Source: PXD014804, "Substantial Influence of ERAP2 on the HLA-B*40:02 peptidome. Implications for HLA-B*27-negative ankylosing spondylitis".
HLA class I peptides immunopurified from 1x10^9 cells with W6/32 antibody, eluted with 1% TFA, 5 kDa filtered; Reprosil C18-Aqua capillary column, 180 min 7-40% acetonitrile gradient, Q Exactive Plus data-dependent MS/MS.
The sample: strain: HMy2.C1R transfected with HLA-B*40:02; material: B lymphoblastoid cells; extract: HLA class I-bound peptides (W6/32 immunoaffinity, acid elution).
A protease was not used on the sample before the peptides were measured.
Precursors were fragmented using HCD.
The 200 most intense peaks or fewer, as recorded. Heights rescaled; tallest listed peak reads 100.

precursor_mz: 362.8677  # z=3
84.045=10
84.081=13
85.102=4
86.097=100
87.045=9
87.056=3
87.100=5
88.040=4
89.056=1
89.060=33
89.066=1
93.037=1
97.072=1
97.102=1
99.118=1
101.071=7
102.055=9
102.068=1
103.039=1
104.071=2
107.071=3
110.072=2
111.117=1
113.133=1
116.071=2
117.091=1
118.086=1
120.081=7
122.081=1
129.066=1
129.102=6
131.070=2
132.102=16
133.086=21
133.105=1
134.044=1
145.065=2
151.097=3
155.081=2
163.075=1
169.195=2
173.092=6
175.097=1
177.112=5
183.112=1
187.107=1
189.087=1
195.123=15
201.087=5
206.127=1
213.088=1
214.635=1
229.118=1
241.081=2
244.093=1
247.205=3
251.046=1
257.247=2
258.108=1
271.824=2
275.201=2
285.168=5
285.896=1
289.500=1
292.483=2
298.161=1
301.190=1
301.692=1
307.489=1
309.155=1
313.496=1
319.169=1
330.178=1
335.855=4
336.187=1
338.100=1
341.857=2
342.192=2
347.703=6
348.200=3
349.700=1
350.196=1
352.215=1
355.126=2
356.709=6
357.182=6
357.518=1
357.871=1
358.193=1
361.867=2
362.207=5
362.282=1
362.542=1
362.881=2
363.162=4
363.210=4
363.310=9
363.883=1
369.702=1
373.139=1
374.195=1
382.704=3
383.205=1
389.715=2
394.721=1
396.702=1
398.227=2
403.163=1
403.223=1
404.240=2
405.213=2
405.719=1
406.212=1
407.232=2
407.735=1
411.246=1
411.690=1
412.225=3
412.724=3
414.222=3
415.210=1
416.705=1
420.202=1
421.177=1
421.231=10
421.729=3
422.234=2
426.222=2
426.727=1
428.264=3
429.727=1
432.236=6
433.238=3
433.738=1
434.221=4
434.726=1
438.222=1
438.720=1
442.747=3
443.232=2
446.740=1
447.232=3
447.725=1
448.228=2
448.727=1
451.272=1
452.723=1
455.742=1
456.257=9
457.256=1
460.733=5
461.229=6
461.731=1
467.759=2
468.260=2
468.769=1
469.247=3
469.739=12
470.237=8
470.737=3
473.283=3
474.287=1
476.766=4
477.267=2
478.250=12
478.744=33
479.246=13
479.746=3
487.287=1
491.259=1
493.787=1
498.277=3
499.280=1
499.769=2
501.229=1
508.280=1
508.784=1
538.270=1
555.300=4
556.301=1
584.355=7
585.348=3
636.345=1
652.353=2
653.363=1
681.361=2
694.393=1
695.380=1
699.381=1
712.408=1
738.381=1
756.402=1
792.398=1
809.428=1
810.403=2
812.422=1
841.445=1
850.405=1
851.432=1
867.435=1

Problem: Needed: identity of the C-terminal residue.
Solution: L/I (leucine or isoleucine).

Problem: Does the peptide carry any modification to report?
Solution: No, none.

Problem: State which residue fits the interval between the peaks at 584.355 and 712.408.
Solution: The residue matching the gap of 128.053 is glutamine (Q), residue mass 128.059.

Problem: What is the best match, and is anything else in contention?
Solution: AERVKQENL - 0.99

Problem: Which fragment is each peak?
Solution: 86.097 imm L/I; 132.102 y1; 84.081 imm K-NH3; 469.739 b8-NH3²⁺; 478.250 b8²⁺; 84.045 imm E-H2O; 421.231 b7²⁺; 456.257 b4; 102.055 imm E; 470.237 b8-NH3²⁺ M+1; 101.071 imm Q; 584.355 b5; 356.709 b6²⁺; 347.703 b6-H2O²⁺; 173.092 a2; 87.100 imm L/I M+1; 201.087 b2; 421.729 b7²⁺ M+1; 412.225 b7-H2O²⁺; 428.264 a4; 469.247 b8-H2O²⁺; 470.737 b8-NH3²⁺ M+2; 87.056 imm N; 412.724 b7-H2O²⁺ M+1; 499.769 y8-NH3²⁺; 422.234 b7²⁺ M+2; 258.108 internal QE; 841.445 b7; 457.256 b4 M+1; 712.408 b6; 508.280 y8²⁺; 133.105 y1 M+1; 229.118 y2-NH3; 695.380 b6-NH3; 244.093 internal EN; 508.784 y8²⁺ M+1

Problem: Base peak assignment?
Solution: m/z 86.097 is identified as imm L/I, representing the immonium ion of leucine or isoleucine.

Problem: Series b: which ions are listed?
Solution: b2, b4, b5, b6, b7 and b8.